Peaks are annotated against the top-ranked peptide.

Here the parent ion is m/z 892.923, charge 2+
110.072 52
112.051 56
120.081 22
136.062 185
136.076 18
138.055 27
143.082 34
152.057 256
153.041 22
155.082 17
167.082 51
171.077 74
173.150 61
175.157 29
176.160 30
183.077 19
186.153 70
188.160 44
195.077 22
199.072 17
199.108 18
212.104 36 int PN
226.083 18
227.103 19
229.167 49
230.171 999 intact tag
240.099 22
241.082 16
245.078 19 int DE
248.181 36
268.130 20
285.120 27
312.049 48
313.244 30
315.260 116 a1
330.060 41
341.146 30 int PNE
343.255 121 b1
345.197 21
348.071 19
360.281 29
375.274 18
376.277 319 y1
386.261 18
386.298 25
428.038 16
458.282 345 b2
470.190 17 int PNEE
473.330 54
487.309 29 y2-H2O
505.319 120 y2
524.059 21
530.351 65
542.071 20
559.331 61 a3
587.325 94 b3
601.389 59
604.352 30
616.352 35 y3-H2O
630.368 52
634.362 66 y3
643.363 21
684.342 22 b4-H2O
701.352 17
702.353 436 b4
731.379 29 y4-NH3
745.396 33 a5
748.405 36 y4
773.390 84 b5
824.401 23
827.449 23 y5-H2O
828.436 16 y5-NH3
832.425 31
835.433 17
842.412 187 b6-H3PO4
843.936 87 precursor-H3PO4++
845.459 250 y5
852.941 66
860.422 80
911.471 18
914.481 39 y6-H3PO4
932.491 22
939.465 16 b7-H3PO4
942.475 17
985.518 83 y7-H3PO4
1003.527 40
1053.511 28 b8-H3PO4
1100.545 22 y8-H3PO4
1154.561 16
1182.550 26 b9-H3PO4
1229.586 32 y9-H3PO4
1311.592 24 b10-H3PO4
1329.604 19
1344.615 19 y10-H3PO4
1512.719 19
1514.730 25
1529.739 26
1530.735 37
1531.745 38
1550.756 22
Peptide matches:
  [TMT6plex]-LDEDAS[Phospho]PNEEK[TMT6plex] [very high, 99%]
Mods: a TMT 6/10/11-plex tag on the N-terminus, phosphorylation on S6 and a TMT 6/10/11-plex tag on K11; Elemental formula: C66[13C]8H120N15[15N]2O31P; Explained intensity: 61%; Cleavages seen: 10 of 10

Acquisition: Taxonomy: Mus musculus.